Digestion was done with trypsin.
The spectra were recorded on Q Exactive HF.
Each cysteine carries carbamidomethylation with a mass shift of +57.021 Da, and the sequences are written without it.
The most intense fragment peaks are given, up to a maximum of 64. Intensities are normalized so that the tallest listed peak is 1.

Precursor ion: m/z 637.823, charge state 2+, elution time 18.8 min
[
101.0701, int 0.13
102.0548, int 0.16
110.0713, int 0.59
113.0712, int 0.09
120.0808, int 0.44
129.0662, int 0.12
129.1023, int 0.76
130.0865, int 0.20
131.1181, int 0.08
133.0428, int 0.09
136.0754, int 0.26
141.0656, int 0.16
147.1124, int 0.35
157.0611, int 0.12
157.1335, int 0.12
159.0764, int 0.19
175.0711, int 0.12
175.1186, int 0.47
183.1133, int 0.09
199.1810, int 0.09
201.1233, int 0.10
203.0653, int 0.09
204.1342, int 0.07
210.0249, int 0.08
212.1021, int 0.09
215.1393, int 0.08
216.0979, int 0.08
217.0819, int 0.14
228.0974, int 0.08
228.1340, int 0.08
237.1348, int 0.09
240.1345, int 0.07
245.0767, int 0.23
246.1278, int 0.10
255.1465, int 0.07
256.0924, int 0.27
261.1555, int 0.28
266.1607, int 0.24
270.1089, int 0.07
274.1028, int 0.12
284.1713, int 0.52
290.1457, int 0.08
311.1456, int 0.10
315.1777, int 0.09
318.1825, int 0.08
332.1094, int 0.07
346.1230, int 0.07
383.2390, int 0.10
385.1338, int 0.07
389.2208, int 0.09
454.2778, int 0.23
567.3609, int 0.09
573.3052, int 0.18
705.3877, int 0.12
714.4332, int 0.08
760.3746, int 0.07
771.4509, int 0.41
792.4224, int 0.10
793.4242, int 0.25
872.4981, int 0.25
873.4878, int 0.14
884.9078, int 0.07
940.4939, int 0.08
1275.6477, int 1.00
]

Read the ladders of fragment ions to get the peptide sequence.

Precursor m/z 637.823 at 2+ works out to 1273.631 Da neutral mass.

y ions: C-terminus first, starting mass water plus a proton (19.018):
y1 147.1124: +128.0946 = K
y2 284.1713: +137.0589 = H
y3 383.2390: +99.0677 = V
y4 454.2778: +71.0388 = A
y5 567.3609: +113.0831 = L/I
y6 714.4332: +147.0723 = F
y7 771.4509: +57.0177 = G
y8 872.4981: +101.0472 = T
The gap from the last y ion to the whole peptide (MH+) is 402.14, which corresponds to a stretch of undetermined residues

b ladder as read from the N-terminus, with a proton (1.007) as the base:
b2 159.0764: +158.0691 = a gap (could be A + S, or G + T, in either order)
b3 274.1028: +115.0264 = D

Joining the ladders at b 274.1028 and y 872.4981: 129.05 = E

That gives [158.0691 Da]DETGFLAVHK; these steps do not settle the rest. Leu and Ile weigh the same, so both are written L.

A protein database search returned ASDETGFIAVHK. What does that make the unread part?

158.0691 = AS (calculated 158.069)
Whole peptide: calculated 1273.630 Da, measured 1273.631.

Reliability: 0.99
Peak labels:
y1-H2O: 129.1023
imm H: 110.0713
y2: 284.1713
imm F: 120.0808
y7: 771.4509
y1: 147.1124
b3-H2O: 256.0924
y8: 872.4981
y2-H2O: 266.1607
y4: 454.2778
y1-NH3: 130.0865
b2: 159.0764
imm E: 102.0548
b2-H2O: 141.0656
b3: 274.1028
y3: 383.2390
internal-GFIA: 389.2208
y5: 567.3609
y6: 714.4332
internal-GFI: 318.1825
internal-SDE: 332.1094
internal-DET: 346.1230
b4-H2O: 385.1338